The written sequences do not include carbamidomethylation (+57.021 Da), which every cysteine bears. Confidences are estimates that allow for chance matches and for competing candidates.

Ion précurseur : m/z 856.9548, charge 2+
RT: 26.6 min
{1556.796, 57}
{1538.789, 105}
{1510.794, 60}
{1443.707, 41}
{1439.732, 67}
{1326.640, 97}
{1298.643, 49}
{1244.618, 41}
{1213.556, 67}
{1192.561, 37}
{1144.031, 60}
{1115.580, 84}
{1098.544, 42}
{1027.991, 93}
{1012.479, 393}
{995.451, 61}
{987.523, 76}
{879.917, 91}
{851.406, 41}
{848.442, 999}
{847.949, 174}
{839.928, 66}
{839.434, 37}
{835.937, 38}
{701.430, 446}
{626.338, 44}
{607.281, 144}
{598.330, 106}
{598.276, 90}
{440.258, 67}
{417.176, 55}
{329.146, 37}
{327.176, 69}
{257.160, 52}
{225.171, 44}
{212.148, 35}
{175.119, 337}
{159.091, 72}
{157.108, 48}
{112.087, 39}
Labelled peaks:
y1 175.119
y6 701.430
y10 987.523
y11 1115.580
y12 1244.618
y14 1443.707
y15 1556.796
b5 598.330
b10 1012.479
b12 1213.556
b12^2 607.281
b13 1326.640
b14 1439.732
b15 1538.789
y1-H2O 157.108
y2-NH3 257.160
y11-NH3 1098.544
b10-NH3 995.451
b12-H2O^2 598.276
a13 1298.643
a15 1510.794
p-H2O^2 847.949
p-NH3^2 848.442
internal-AQE 329.146
imm. R-NH3 112.087
Leading candidate: RLAQEQGGGDNSLLVR
Match probability: 0.99
Modifications: none; Elemental formula: C70H121N25O25; Calculated mass: 1711.8965 Da; Protein: Vacuolar protein sorting-associated protein 51 homolog (VPS51, Q9UID3)

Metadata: Sample organism: Homo sapiens. HEK293 cells lysed in guanidine hydrochloride or RIPA buffer, digested, methyl-arginine peptides immunoenriched (including monomethyl-arginine), fractionated into 14 fractions; SILAC for knockdown/inhibitor experiments; nano-UPLC on Q Exactive. Recorded for this sample: strain: HEK293; material: cells; extract: total proteome; method: SILAC labelling; fraction: 09. The proteins underwent trypsin digestion. The peptide ions were fragmented by HCD.